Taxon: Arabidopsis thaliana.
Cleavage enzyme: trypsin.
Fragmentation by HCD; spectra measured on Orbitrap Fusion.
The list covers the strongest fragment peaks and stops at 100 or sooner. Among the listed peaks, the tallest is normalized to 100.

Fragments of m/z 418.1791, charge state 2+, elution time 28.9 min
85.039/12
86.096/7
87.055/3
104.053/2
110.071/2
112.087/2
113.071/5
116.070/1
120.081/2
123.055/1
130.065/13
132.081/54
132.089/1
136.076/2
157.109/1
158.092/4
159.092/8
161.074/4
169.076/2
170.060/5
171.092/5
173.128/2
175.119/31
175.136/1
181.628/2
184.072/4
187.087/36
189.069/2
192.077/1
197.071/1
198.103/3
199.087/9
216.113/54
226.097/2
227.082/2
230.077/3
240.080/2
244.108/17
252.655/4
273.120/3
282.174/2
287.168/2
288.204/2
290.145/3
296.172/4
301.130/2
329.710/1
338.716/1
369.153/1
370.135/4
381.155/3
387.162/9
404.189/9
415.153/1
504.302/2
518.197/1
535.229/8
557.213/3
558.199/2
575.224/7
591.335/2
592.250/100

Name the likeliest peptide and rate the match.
{"GWGMNDR": "99%"}

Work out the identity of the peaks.
87.055 is imm(N) | 104.053 is imm(M) | 112.087 is imm(R-NH3) | 157.109 is y1-H2O | 158.092 is y1-NH3 | 159.092 is imm(W) | 161.074 is internal GM-CO | 175.119 is y1 | 189.069 is internal GM | 216.113 is a2 | 226.097 is b2-H2O | 230.077 is internal ND | 244.108 is b2 | 273.120 is y2-NH3 | 290.145 is y2 | 301.130 is b3 | 381.155 is y6-NH3²⁺ | 387.162 is y3-NH3 | 404.189 is y3 | 518.197 is y4-NH3 | 535.229 is y4 | 575.224 is y5-NH3 | 592.250 is y5

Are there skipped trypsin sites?
None.